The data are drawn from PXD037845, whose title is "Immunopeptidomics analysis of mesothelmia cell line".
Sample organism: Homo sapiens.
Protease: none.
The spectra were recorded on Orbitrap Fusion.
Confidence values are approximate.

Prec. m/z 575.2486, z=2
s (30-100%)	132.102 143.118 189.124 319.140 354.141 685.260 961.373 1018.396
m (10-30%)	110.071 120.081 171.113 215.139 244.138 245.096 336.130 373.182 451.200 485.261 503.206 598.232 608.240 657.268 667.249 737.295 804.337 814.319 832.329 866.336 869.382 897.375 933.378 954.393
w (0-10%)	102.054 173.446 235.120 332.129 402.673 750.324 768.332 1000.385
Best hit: SEHPM[Oxidation]SFEGI
Confidence in the match: very high
Mods: oxidation on M5
Precursor error: +1.6 ppm
Explained intensity: 69%
Cleavages seen: 6 of 9
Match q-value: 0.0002
Protein: Cullin-7 (CUL7, Q14999)
Protein positions: 231-240
Neutral mass: 1148.483 Da
Residues whose order the peaks leave open: S1-H3, P4-M5
Annotated peaks:
102.054: imm E
110.071: imm H
120.081: imm F
132.102: y1
171.113: y2-H2O
189.124: y2
235.120: int. HP
245.096: int. PM[Oxidation]
332.129: int. PM[Oxidation]S
336.130: b3-H2O
354.141: b3
598.232: b5
608.240: int. PM[Oxidation]SFE
657.268: a6
667.249: b6-H2O
685.260: b6
768.332: b7-CH4SO
804.337: a7
814.319: b7-H2O
832.329: b7
897.375: b8-CH4SO
933.378: a8
954.393: b9-CH4SO
961.373: b8
1000.385: b9-H2O
1018.396: b9